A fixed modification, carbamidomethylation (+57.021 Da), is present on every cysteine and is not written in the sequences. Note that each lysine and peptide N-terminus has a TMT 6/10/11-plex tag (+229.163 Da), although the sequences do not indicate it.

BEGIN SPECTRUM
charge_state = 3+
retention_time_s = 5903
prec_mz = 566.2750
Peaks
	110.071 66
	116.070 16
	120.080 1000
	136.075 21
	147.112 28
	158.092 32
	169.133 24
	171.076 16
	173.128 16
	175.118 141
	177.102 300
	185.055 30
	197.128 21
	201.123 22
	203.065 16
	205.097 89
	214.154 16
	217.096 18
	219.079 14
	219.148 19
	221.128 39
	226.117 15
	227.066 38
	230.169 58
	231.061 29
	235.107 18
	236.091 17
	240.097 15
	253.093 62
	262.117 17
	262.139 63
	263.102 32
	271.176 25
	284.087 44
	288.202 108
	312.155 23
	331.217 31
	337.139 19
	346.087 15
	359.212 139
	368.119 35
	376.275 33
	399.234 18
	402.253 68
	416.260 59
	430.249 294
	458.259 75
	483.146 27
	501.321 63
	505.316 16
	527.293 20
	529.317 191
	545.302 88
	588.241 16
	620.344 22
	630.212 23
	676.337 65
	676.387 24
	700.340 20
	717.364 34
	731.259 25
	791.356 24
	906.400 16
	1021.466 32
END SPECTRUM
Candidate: EAVFDDDMEQLR, near certain
Modifications: only the fixed ones
Elemental formula: C69[13C]4H114N17[15N]O26S
Error: +3.2 ppm
Matched intensity: 64%
Bond coverage: 10 of 11
Source protein: CLIP-associating protein 1 (CLASP1, Q7Z460)
Residues: 1283-1294
Protein's organism: Homo sapiens
Matched peaks: immonium F 120.080 | y1-NH3 158.092 | y1 175.118 | internal DD-CO 203.065 | whole tag 230.169 | internal DD 231.061 | internal FD-CO 235.107 | internal FD 263.102 | y2-NH3 271.176 | y2 288.202 | a1 331.217 | internal DDD 346.087 | b1 359.212 | y3-NH3 399.234 | a2 402.253 | y3 416.260 | b2 430.249 | a3 501.321 | y4-H2O 527.293 | b3 529.317 | y4 545.302 | y5 676.337 | b4 676.387 | y7 906.400 | b7 1021.466

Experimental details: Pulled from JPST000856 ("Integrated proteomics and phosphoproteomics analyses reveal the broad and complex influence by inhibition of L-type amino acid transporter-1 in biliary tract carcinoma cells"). Organism: Homo sapiens. Recorded for this sample: strain: KKU-100; material: biliary tract cancer cells; extract: whole proteome. Cleaved with trypsin. Instrument: Q Exactive.